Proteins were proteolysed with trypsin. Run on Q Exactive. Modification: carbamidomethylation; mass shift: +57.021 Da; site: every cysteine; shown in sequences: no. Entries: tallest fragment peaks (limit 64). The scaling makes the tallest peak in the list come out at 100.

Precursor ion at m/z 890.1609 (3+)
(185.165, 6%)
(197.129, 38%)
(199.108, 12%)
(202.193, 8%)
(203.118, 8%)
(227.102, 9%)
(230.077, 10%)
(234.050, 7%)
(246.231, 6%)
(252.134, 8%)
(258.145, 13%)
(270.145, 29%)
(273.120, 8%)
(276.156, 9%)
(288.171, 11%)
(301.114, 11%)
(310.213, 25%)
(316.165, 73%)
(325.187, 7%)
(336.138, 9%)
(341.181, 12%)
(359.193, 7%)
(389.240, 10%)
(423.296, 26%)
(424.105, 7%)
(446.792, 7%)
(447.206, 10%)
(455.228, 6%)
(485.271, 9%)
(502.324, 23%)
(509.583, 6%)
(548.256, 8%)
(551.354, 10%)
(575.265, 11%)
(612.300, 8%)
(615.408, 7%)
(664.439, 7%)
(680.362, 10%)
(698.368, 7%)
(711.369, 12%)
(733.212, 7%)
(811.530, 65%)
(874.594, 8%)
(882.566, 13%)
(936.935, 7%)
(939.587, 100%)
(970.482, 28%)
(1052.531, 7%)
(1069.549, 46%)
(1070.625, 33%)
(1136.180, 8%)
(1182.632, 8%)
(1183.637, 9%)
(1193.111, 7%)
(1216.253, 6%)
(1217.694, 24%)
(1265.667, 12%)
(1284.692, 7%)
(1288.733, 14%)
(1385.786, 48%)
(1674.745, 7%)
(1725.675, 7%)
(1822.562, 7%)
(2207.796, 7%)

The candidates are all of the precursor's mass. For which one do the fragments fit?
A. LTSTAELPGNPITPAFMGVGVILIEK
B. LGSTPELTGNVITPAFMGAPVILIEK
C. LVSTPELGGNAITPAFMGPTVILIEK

B.

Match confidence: 99%
Labelled peaks: [(197.129, "internal-PV"), (199.108, "internal-TP"), (227.102, "internal-PE"), (252.134, "internal-TPA-H2O"), (258.145, "b3"), (270.145, "internal-TPA"), (273.120, "internal-TGN"), (276.156, "y2"), (310.213, "internal-PVI"), (316.165, "internal-PAF"), (325.187, "internal-GAPV"), (336.138, "internal-FMG"), (341.181, "b4-H2O"), (359.193, "b4"), (389.240, "y3"), (423.296, "internal-PVIL"), (447.206, "internal-PAFM"), (502.324, "y4"), (575.265, "internal-PAFMGA"), (612.300, "internal-PELTGN"), (615.408, "y5"), (680.362, "b7-H2O"), (698.368, "b7"), (811.530, "y7"), (882.566, "y8"), (939.587, "y9"), (970.482, "b10"), (1052.531, "b11-NH3"), (1069.549, "b11"), (1070.625, "y10"), (1182.632, "b12"), (1183.637, "b12 iso1"), (1217.694, "y11"), (1265.667, "b13-H2O"), (1288.733, "y12"), (1385.786, "y13")]